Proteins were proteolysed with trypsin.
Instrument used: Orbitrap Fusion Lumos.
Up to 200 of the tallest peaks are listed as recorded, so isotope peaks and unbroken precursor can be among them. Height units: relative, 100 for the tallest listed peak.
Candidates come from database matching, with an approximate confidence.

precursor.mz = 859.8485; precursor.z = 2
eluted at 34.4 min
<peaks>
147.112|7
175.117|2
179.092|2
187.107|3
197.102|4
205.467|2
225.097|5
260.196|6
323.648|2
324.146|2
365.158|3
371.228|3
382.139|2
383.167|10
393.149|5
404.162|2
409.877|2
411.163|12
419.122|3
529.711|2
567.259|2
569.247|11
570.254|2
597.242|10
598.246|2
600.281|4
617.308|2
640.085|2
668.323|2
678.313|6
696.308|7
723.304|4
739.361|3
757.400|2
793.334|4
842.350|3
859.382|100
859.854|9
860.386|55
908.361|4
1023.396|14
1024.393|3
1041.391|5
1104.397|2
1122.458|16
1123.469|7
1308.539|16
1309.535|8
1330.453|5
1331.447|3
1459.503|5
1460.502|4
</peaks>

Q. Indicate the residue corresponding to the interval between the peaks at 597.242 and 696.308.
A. The gap comes to 99.066. The residue that fits is valine (V), residue mass 99.068.

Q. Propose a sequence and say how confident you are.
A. GESHWVDDDC[+57.0215]EEIK
How sure: 99%
Runners-up: none

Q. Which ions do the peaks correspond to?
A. y1 (147.112) | y2 (260.196) | y5 (678.313) | y6 (793.334) | y7 (908.361) | y8 (1023.396) | y9 (1122.458) | y10 (1308.539) | y11(2+) (723.304) | b4 (411.163) | b5 (597.242) | b6 (696.308) | b9 (1041.391) | b11 (1330.453) | b12 (1459.503) | y3-H2O (371.228) | b4-H2O (393.149) | a4 (383.167) | a5 (569.247) | parent(2+) (859.854) | internal SH-CO (197.102) | internal SH (225.097) | internal HW (324.146) | internal C[+57.0215]EE (419.122) | a5 isotope (570.254) | b5 isotope (598.246) | y8 isotope (1024.393) | y9 isotope (1123.469) | y10 isotope (1309.535) | b11 isotope (1331.447) | b12 isotope (1460.502)

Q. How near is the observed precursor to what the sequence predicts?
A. Calculated m/z 859.8518 implies an error of -3.8 ppm.

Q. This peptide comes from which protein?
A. Autotaxin (ENPP2, Q13822), residues 140 to 153.

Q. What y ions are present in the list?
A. y1, y2, y5, y6, y7, y8, y9, y10 and y11.

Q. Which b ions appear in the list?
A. b4, b5, b6, b9, b11 and b12.